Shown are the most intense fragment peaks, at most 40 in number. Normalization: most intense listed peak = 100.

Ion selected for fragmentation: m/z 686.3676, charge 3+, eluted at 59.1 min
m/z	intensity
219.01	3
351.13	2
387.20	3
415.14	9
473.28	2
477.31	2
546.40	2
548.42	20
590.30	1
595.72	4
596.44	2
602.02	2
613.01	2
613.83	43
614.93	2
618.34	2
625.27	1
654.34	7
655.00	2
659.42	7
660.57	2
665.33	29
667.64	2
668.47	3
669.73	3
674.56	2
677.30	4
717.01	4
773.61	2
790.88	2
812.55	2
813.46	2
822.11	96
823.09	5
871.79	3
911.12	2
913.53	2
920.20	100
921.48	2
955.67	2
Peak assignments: 477.31 = y2 +TK[+229.1629] | 677.30 = y4 +SL | 717.01 = y11(2+) | 822.11 = y13(2+) +PL | 548.42 = y13(3+) | 920.20 = y15(2+) +PV | 613.83 = y15(3+) | 955.67 = y16(2+) +A | 219.01 = b2 +M[+15.9949]A | 415.14 = b4 +PV | 790.88 = b15(2+) | 911.12 = y15-H2O(2+) | 387.20 = a4
Best hit: M[+15.9949]APVPLDDSNRPASLTK[+229.1629], almost certain, 99%
Elemental formula: C85[13C]4H150N23[15N]O29S
Calculated monoisotopic mass: 2056.0826 Da
Precursor mass error: -0.8 ppm
Intensity explained: 76%
Backbone bonds with an ion: 6 of 16
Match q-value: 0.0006
Taxon: Homo sapiens
Observed mass: 2056.081 Da

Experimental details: This one is from Homo sapiens. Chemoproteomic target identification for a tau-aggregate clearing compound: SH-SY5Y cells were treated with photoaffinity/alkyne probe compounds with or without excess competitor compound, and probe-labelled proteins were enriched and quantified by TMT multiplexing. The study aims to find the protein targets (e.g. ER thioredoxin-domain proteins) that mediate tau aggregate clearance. Sample details: strain: SH-SY5Y; material: cell lysate; extract: streptavidin enrichment of probe-labelled proteins. The digestion used trypsin. The spectra come from Orbitrap Fusion Lumos, and fragmentation was by CID. Low-resolution MS/MS; allow 0.5 m/z on fragment masses.